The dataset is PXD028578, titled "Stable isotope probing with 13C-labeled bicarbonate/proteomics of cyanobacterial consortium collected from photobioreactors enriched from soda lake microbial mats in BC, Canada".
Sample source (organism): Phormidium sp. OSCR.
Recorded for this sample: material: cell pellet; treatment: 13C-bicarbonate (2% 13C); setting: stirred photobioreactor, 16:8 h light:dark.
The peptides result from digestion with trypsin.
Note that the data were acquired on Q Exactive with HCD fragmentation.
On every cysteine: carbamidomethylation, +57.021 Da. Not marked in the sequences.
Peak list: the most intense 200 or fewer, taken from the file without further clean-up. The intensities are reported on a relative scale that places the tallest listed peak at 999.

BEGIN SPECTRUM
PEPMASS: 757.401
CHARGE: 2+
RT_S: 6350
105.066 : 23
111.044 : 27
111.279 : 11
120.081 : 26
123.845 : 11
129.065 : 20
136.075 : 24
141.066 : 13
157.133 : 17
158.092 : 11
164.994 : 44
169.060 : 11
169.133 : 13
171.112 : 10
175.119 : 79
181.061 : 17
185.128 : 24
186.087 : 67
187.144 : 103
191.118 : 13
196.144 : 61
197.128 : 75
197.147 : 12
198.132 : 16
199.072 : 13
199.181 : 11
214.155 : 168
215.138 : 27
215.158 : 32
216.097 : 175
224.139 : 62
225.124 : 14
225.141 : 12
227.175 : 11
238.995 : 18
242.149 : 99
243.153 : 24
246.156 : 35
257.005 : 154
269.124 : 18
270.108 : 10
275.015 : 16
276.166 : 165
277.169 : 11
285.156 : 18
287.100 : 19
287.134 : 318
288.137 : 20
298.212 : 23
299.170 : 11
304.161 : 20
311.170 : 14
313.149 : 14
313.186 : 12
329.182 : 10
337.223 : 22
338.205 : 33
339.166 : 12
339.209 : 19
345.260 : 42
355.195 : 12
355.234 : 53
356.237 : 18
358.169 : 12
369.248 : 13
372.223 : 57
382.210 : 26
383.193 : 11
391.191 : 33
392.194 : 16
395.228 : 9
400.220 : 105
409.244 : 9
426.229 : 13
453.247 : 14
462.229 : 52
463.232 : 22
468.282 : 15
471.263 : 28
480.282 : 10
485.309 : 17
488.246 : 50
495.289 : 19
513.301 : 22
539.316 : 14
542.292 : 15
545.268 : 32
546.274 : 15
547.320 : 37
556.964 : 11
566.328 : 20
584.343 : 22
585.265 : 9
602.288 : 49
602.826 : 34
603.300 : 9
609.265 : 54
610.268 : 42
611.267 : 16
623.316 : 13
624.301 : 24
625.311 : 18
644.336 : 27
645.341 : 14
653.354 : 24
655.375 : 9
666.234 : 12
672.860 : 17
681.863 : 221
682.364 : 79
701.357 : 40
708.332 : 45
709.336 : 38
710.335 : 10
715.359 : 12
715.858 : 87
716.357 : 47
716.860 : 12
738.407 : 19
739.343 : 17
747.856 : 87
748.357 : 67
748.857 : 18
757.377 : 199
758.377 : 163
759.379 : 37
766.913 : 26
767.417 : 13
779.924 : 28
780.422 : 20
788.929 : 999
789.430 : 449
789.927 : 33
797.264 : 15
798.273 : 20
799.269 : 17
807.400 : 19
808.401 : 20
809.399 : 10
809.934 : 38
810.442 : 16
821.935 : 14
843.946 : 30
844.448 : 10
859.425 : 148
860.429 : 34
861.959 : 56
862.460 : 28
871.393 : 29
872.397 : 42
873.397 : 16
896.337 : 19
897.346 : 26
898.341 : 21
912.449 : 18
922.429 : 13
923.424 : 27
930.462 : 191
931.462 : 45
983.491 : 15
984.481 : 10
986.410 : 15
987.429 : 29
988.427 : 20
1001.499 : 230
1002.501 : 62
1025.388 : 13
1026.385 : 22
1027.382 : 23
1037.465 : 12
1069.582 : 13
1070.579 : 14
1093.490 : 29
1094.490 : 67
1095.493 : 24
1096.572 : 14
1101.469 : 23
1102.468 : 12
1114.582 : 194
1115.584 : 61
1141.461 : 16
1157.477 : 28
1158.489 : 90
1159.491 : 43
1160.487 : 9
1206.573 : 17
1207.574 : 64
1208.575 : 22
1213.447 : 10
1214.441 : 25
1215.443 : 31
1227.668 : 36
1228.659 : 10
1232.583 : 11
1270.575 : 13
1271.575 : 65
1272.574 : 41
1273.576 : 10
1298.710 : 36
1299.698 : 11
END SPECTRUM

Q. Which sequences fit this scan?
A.
1) SQAILAATGVNPDTR, 0.99

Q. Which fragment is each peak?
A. y1 at 175.12, y2 at 276.17, y3 at 391.19, y4 at 488.25, y5 at 602.29, y6 at 701.36, y8 at 859.43, y9 at 930.46, y10 at 1001.50, y11 at 1114.58, y12 at 1227.67, y13 at 1298.71, b2 at 216.10, b3 at 287.13, b4 at 400.22, b5 at 513.30, b6 at 584.34, b7 at 655.38, y1-NH3 at 158.09, y5-NH3 at 585.27, y9-H2O at 912.45, y10-H2O at 983.49, y10-NH3 at 984.48, y11-H2O at 1096.57, b2-NH3 at 199.07, b3-H2O at 269.12, b3-NH3 at 270.11, b4-H2O at 382.21, b4-NH3 at 383.19, b5-H2O at 495.29, b6-H2O at 566.33, b8-H2O at 738.41, a4 at 372.22, a5 at 485.31, int. AIL at 298.21, int. VNP at 311.17, int. QAI at 313.19, int. ATGV at 329.18, int. AILA at 369.25, y2 13C at 277.17, b3 13C at 288.14, y3 13C at 392.19, y8 13C at 860.43, y9 13C at 931.46, y10 13C at 1002.50, y11 13C at 1115.58
Likely co-fragmented peptide: QLLGNDYVM(+15.99)ASER (2+), giving b2 at 242.15, y2 at 304.16, b3 at 355.23, y4 at 462.23, y5 at 609.27, y6 at 708.33, y7 at 871.39, y11 at 1270.58